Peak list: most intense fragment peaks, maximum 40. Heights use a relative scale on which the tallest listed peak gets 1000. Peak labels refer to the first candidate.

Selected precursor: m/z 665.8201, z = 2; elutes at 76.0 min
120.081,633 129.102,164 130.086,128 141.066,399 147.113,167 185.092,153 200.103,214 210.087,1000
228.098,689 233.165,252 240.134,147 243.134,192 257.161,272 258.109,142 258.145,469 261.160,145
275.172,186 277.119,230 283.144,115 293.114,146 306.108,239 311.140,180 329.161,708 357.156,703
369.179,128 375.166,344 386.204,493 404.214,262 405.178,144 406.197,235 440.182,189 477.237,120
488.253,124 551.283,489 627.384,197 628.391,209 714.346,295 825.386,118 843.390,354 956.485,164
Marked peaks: imm(F) = 120.081 | y1-H2O = 129.102 | y1-NH3 = 130.086 | b1 = 141.066 | y1 = 147.113 | a2 = 200.103 | b2-H2O = 210.087 | b2 = 228.098 | internal FL-CO = 233.165 | internal LE = 243.134 | y2-H2O = 257.161 | internal EQ = 258.109 | y2-NH3 = 258.145 | internal FL = 261.160 | y2 = 275.172 | internal FE = 277.119 | internal YF-CO = 283.144 | internal EY = 293.114 | internal YF = 311.140 | b3-H2O = 357.156 | b3 = 375.166 | y3-H2O = 386.204 | y3 = 404.214 | internal FEQ = 405.178 | internal LEY = 406.197 | internal EYF = 440.182 | internal SFLE = 477.237 | b4 = 488.253 | y4 = 551.283 | y5 = 714.346 | y6-H2O = 825.386 | y6 = 843.390
Hits:
#1 [Carbamyl]-PSFLEYFEQK	99%
Molecular formula: C63H87N13O19
Theoretical neutral mass: 1329.6241 Da
Mass error: +1.1 ppm
Matched intensity: 83%
Protein match: Serine/threonine-protein kinase 4 (STK4, Q13043)
Protein positions: 393-402
Neutral mass: 1329.626 Da

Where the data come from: The sample was obtained from Homo sapiens. Conditions of this sample: clinical group: histologically normal; time: adult; material: monocytes; extract: basic reversed-phase peptide fractionation; method: basic reversed-phase fractionation, LTQ Orbitrap Elite; fraction: 21. Digestion: trypsin. Dissociation method: HCD.